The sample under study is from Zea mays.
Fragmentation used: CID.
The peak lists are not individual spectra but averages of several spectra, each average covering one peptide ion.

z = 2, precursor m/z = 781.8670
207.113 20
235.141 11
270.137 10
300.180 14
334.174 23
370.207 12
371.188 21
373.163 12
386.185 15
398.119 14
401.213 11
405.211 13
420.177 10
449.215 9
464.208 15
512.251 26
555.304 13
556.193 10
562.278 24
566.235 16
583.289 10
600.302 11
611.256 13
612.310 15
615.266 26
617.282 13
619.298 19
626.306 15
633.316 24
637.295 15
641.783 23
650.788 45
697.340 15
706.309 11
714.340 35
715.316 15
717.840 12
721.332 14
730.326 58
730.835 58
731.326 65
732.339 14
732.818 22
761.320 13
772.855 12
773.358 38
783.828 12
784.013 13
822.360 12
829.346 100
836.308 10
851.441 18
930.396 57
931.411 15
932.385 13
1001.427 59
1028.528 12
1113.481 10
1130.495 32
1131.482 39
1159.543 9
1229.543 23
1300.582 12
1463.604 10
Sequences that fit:
* VYAVEATN(deam)MAEHAR (confident, 99%)
Elemental formula: C66H103N19O23S | Cleavages seen: 10 of 13 | Order not shown by the fragments: E11-R14
Peak assignments: 829.346 [y7]; 1001.427 [y9]; 930.396 [y8]; 650.788 [y12++]; 1131.482 [y10 M+1]; 773.358 [precursor-NH3++]; 714.340 [y6]; 1130.495 [y10]; 512.251 [y4]; 615.266 [y11++]; 633.316 [b6]; 562.278 [b5]; 641.783 [y12-H2O++]; 1229.543 [y11]; 334.174 [b3]; 371.188 [internal AVEA]; 931.411 [y8 M+1]; 732.339 [y13++]; 772.855 [precursor-H2O++]; 1300.582 [y12]; 235.141 [a2]; 1113.481 [y10-NH3]; 1463.604 [y13]; 583.289 [y5]